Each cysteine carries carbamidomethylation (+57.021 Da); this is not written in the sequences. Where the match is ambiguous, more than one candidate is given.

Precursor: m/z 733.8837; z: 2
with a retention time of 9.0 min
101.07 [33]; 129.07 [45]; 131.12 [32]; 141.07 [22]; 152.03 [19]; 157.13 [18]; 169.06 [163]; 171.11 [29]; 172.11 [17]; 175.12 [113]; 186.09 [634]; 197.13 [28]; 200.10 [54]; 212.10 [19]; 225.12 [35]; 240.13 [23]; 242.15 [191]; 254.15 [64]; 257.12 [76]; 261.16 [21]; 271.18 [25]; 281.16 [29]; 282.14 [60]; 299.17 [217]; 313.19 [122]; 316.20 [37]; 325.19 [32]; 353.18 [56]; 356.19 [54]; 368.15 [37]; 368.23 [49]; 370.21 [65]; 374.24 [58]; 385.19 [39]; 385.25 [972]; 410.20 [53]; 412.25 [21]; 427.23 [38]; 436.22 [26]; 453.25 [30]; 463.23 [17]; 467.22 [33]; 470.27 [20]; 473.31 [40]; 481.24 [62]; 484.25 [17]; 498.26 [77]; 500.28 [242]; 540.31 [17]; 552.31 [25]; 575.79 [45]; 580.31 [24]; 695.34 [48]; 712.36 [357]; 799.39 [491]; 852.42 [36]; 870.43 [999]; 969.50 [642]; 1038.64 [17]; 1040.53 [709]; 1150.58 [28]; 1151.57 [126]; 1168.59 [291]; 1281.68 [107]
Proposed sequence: GQIQAVASPDDPIR
Estimated confidence: 99%
Molecular formula: C62H103N19O22; Calculated monoisotopic mass: 1465.7525 Da; Explained intensity: 88%; Bond coverage: 10 of 13; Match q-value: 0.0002; Measured neutral mass: 1465.753 Da
Peaks accounted for:
101.07	Imm-Q
169.06	b2-NH3+
171.11	int AV
172.11	int QA-CO
175.12	y1+
186.09	b2+
200.10	int QA
242.15	int QI
271.18	a3+
281.16	b3-H2O+
282.14	b3-NH3+
299.17	b3+
313.19	int IQA
368.23	y3-NH3+
370.21	int QIQ
385.25	y3+
410.20	b4-NH3+
412.25	int IQAV
427.23	b4+
470.27	a5+
481.24	b5-NH3+
498.26	b5+
500.28	y4+
575.79	y11-H2O++
580.31	b6-NH3+
695.34	y6-NH3+
712.36	y6+
799.39	y7+
852.42	y8-H2O+
870.43	y8+
969.50	y9+
1040.53	y10+
1150.58	y11-H2O+
1151.57	y11-NH3+
1168.59	y11+
1281.68	y12+

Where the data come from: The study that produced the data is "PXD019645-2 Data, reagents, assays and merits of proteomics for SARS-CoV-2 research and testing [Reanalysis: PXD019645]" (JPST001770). The proteins were cleaved with trypsin. The spectra were recorded on Orbitrap Fusion Lumos.